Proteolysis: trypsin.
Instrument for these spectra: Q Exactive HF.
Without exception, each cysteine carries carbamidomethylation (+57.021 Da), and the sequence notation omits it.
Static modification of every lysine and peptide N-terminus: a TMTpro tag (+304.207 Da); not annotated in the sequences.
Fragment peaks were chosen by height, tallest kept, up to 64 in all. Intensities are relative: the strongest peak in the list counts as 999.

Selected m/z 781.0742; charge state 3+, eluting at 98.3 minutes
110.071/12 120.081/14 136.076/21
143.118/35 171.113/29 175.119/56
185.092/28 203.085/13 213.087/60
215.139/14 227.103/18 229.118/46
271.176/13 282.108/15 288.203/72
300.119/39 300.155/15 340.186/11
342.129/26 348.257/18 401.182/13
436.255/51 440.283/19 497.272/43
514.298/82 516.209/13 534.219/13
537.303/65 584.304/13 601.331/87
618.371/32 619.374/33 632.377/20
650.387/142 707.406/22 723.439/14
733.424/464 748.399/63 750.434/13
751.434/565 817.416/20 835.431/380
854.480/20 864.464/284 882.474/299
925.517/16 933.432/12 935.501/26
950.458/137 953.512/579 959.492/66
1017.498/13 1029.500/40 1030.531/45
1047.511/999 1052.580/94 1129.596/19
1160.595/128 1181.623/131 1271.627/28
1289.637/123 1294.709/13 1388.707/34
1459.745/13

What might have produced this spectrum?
{"MTLTMAVELPDSFSPELR": "99%"}

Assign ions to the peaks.
120.081 = F immonium, 143.118 = int(AV-28), 171.113 = int(AV), 175.119 = y1, 185.092 = int(SP), 203.085 = int(MA), 213.087 = int(PD), 215.139 = int(TL), 227.103 = int(PE), 229.118 = int(VE), 271.176 = y2-17, 282.108 = int(PDS-18), 288.203 = y2, 300.119 = int(PDS), 300.155 = int(AVE), 340.186 = int(ELP), 436.255 = b1, 497.272 = y4-17, 514.298 = y4, 534.219 = int(PDSFS), 537.303 = b2, 584.304 = y5-17, 601.331 = y5, 632.377 = b3-18, 650.387 = b3, 723.439 = a4, 733.424 = b4-18, 748.399 = y6, 751.434 = b4, 817.416 = y7-18, 835.431 = y7, 854.480 = a5, 864.464 = b5-18, 882.474 = b5, 925.517 = a6, 933.432 = y8-17, 935.501 = b6-18, 950.458 = y8, 953.512 = b6, 1029.500 = y9-18, 1047.511 = y9, 1052.580 = b7, 1160.595 = y10, 1181.623 = b8, 1271.627 = y11-18, 1289.637 = y11, 1294.709 = b9, 1388.707 = y12, 1459.745 = y13

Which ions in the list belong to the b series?
b1, b2, b3, b4, b5, b6, b7, b8 and b9.

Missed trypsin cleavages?
No missed sites.